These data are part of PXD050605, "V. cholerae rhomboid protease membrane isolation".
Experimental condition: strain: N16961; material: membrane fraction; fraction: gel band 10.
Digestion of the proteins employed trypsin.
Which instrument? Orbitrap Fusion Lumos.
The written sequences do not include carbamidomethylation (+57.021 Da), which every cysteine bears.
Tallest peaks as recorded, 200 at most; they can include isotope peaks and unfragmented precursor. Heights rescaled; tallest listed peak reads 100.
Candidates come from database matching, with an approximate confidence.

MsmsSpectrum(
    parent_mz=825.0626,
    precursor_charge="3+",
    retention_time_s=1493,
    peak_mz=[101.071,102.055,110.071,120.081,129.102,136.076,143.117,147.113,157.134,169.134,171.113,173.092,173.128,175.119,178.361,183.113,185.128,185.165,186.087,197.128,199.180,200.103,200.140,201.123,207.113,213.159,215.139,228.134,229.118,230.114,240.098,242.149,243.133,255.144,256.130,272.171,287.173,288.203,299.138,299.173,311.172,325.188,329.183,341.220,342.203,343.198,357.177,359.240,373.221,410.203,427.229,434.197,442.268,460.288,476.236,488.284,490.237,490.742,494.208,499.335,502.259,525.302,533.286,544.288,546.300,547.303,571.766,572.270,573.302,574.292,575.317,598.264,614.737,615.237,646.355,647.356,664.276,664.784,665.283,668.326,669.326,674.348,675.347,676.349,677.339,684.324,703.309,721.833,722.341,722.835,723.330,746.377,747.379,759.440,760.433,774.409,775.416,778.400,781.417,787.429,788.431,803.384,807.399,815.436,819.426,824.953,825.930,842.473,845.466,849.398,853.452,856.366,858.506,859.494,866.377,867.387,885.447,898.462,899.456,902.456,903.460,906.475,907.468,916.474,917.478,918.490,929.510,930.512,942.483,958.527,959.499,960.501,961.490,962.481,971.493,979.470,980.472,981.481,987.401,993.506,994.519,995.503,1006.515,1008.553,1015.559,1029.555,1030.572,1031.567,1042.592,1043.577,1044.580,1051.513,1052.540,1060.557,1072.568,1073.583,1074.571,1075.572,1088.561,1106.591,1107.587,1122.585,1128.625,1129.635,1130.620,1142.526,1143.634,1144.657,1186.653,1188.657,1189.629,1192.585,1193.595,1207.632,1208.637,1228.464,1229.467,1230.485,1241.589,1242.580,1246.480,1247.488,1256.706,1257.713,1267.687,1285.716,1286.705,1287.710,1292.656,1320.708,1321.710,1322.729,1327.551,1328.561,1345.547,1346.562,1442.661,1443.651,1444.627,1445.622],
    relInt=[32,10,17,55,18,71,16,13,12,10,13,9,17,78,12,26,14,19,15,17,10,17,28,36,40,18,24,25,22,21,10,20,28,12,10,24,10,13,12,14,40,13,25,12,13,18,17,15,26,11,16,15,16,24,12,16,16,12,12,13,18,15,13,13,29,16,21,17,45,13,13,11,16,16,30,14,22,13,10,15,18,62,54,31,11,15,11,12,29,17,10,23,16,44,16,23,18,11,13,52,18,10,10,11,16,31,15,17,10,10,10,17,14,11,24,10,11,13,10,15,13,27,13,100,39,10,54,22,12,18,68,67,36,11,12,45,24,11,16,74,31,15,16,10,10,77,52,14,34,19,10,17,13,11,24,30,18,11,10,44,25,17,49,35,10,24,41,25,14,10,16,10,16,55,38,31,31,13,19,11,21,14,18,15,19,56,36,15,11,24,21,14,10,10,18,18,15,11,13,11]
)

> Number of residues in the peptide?
22 amino acid residues.

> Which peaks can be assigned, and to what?
916.474 [y8+]; 175.119 [y1+]; 1029.555 [y9+]; 674.348 [y6+]; 675.347 [y6+ 13C]; 787.429 [y7+]; 1128.625 [y10+]; 573.302 [y5+]; 917.478 [y8+ 13C]; 1129.635 [y10+ 13C]; 101.071 [Imm-Q]; 676.349 [y6+ 13C2]; 1228.464 [b11-H2O+]; 1229.467 [b11-H2O+ 13C]; 373.221 [y3+]; 272.171 [y2+]; 664.276 [b12-H2O++]; 1246.480 [b11+]; 1346.562 [b12+ 13C]; 343.198 [int GSVV]; 502.259 [y4+]; 788.431 [y7+ 13C]; 1345.547 [b12+]; 110.071 [Imm-H]; 856.366 [b7+]; 987.401 [b8+]; 614.737 [b11-H2O++]; 615.237 [b11-H2O++ 13C]; 1247.488 [b11+ 13C]; 1444.627 [b13+]; 898.462 [y8-H2O+]; 342.203 [int VLE]; 255.144 [y2-NH3+]; 494.208 [b8++]; 1445.622 [b13+ 13C]; 1327.551 [b12-H2O+]; 1328.561 [b12-H2O+ 13C]; 102.055 [Imm-E]

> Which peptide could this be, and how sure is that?
1. HSIM[Oxidation]ENQMDGSVVLEITAETPR | probable

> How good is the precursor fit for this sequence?
A theoretical m/z of 825.0614 puts the error at +1.4 ppm.

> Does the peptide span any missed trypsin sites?
None.